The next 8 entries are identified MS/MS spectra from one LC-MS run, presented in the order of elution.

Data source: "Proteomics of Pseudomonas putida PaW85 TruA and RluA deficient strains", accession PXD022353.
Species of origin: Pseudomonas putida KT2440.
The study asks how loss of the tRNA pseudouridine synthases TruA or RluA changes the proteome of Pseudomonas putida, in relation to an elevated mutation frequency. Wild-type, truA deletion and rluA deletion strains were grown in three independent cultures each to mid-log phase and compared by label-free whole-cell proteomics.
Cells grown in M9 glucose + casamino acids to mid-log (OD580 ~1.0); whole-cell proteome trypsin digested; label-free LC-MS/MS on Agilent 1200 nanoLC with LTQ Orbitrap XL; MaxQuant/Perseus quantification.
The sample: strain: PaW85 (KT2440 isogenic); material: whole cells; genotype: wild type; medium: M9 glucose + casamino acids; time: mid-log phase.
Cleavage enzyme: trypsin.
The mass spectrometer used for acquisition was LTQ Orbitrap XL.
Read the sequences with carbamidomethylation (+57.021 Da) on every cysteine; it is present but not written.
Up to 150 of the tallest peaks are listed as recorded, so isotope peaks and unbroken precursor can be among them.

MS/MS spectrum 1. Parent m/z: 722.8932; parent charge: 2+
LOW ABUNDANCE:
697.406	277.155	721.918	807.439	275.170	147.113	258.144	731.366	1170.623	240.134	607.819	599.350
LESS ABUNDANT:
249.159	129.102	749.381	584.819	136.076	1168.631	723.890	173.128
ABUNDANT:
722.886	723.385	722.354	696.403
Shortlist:
1. YLSEKQPPQVQK	0.90
Protein match: Hydrolase or acyltransferase (PP_0408, Q88QT0)
Matched peaks:
mz,ion
129.102,y1-H2O
136.076,immonium Y
147.113,y1
249.159,a2
258.144,y2-NH3
275.170,y2
277.155,b2
584.819,y10^2+
599.350,y5
696.403,y6
697.406,y6 13C
731.366,b6-H2O
749.381,b6
807.439,y7-NH3
1168.631,y10
1170.623,b10

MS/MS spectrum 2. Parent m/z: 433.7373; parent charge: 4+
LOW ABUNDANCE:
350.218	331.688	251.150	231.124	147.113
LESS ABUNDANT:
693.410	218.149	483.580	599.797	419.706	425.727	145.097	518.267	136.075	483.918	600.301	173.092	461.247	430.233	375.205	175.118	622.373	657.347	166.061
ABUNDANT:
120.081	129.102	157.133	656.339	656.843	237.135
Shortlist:
1. AIVHLYNATSPSFRR	0.99
Protein match: 2-isopropylmalate synthase (leuA, Q88P28)
Matched peaks:
mz,ion
120.081,immonium F
136.075,immonium Y
145.097,int. AT-CO
157.133,a2
173.092,int. AT
175.118,y1
237.135,int. VH
251.150,int. HL
331.688,y5^2+
350.218,int. IVH
375.205,y6^2+
425.727,y7^2+
461.247,y8^2+
483.580,y12^3+
483.918,y12^3+ 13C
518.267,y9^2+
599.797,y10^2+
600.301,y10^2+ 13C
656.339,y11^2+
656.843,y11^2+ 13C
657.347,y11^2+ 13C2

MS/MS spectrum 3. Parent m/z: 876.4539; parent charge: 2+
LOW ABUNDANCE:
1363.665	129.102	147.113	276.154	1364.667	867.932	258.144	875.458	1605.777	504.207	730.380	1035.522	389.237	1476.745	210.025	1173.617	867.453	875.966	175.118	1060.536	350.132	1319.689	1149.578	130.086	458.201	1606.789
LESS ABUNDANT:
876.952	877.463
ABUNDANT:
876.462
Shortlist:
1. RIVFMASTEGGVDIEK	0.90
Protein match: Succinate--CoA ligase [ADP-forming] subunit beta (sucC, Q88FB2)
Matched peaks:
mz,ion
129.102,y1-H2O
130.086,y1-NH3
147.113,y1
258.144,y2-H2O
276.154,y2
389.237,y3
867.453,precursor-H2O^2+
867.932,precursor-NH3^2+
1035.522,b9
1149.578,b11
1363.665,b13
1364.667,b13 13C
1476.745,b14
1605.777,b15
1606.789,b15 13C

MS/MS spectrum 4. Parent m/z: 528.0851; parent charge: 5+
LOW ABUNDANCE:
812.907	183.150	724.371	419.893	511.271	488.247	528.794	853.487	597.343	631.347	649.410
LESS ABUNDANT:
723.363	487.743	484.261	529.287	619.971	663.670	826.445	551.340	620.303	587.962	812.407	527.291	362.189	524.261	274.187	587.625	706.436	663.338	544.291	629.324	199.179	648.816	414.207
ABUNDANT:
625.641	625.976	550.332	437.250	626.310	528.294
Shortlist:
1. QREIVAEHGFELVDHNLVLYVR	0.90
Protein match: Ferric uptake regulation protein (fur, Q52083)
Matched peaks:
mz,ion
274.187,y2
414.207,b3
437.250,y3
550.332,y4
551.340,y4 13C
587.625,b15^3+
587.962,b15^3+ 13C
625.641,b16^3+
625.976,b16^3+ 13C
626.310,b16^3+ 13C2
648.816,b11^2+
649.410,y5
663.338,b17^3+
663.670,b17^3+ 13C
812.407,b14^2+
812.907,b14^2+ 13C
826.445,b7

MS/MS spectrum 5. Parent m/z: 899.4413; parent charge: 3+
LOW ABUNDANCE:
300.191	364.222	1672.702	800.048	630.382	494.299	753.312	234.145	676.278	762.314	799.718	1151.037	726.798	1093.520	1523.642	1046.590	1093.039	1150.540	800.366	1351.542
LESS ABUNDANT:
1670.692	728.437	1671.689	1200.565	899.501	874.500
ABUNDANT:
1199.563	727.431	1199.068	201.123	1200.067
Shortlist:
1. SLVPDDDYLTRDMETAFPPSLVSK	0.90
Protein match: NAD-specific glutamate dehydrogenase (gdhB, Q88L55)
Matched peaks:
mz,ion
201.123,b2
234.145,y2
300.191,b3
364.222,y7^2+
494.299,int. PPSLV
630.382,y6
727.431,y7
728.437,y7 13C
799.718,y21^3+
800.048,y21^3+ 13C
874.500,y8
1046.590,y10
1093.039,y19^2+
1150.540,y20^2+
1151.037,y20^2+ 13C
1199.068,y21^2+
1199.563,y21^2+ 13C
1200.067,y21^2+ 13C2
1200.565,y21^2+ 13C3

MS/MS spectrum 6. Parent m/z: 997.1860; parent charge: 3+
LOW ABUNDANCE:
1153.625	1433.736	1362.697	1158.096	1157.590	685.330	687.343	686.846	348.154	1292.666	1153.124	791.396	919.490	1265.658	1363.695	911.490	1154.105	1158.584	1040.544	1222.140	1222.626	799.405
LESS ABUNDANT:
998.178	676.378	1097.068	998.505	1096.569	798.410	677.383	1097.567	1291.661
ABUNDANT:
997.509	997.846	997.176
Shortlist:
1. FAELSHILFDQAALAAGDSLKDPAAYVR	0.90
Protein match: Chaperone protein HtpG (htpG, Q88FB9)
Matched peaks:
mz,ion
348.154,b3
676.378,y6
677.383,y6 13C
685.330,b6
686.846,b12^2+
687.343,b12^2+ 13C
791.396,y7
798.410,b7
911.490,b8
919.490,y8
997.176,precursor^3+
997.509,precursor^3+ 13C
997.846,precursor^3+ 13C2
998.178,precursor^3+ 13C3
1040.544,b9-H2O
1096.569,y21^2+
1097.068,y21^2+ 13C
1097.567,y21^2+ 13C2
1153.124,y22^2+
1153.625,y22^2+ 13C
1157.590,b22^2+
1158.096,b22^2+ 13C
1291.661,y12
1292.666,y12 13C
1362.697,y13
1363.695,y13 13C
1433.736,y14

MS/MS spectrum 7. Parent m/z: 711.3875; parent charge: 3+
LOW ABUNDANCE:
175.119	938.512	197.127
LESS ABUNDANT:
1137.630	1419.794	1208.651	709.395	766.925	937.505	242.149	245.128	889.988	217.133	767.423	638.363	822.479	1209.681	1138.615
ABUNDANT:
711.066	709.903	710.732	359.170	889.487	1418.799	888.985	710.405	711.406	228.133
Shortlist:
1. GALNPFNPLASLDIATSFKR	0.99
Protein match: DUF748 domain-containing protein (PP_4704, Q88DW4)
Matched peaks:
mz,ion
175.119,y1
217.133,y3-NH3^2+
228.133,int. LN
242.149,b3
245.128,int. PF
359.170,int. NPF
638.363,y5
709.395,y6
766.925,y14^2+
767.423,y14^2+ 13C
822.479,y7
888.985,y16^2+
889.487,y16^2+ 13C
889.988,y16^2+ 13C2
937.505,y8
938.512,y8 13C
1137.630,y10
1208.651,y11
1418.799,y13
1419.794,y13 13C

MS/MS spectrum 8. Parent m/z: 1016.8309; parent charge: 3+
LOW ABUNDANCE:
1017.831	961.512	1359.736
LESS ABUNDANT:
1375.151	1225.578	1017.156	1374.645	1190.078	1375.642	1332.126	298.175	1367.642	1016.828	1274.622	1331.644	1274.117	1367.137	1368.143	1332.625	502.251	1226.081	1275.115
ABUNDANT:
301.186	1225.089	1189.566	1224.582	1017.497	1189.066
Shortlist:
1. TTLADVAGCDEAKEEVGELVEFLRDPGK	0.90
Protein match: ATP-dependent zinc metalloprotease FtsH (ftsH, Q88DV1)
Matched peaks:
mz,ion
298.175,b3-H2O
301.186,y3
502.251,b5
961.512,y8
1016.828,precursor^3+
1017.156,precursor^3+ 13C
1017.497,precursor^3+ 13C2
1017.831,precursor^3+ 13C3
1189.066,y21^2+
1189.566,y21^2+ 13C
1190.078,y21^2+ 13C2
1224.582,y22^2+
1225.089,y22^2+ 13C
1274.117,y23^2+
1274.622,y23^2+ 13C
1275.115,y23^2+ 13C2
1331.644,y24^2+
1359.736,y12
1367.137,y25^2+
1367.642,y25^2+ 13C
1368.143,y25^2+ 13C2
1374.645,b25^2+
1375.151,b25^2+ 13C
1375.642,b25^2+ 13C2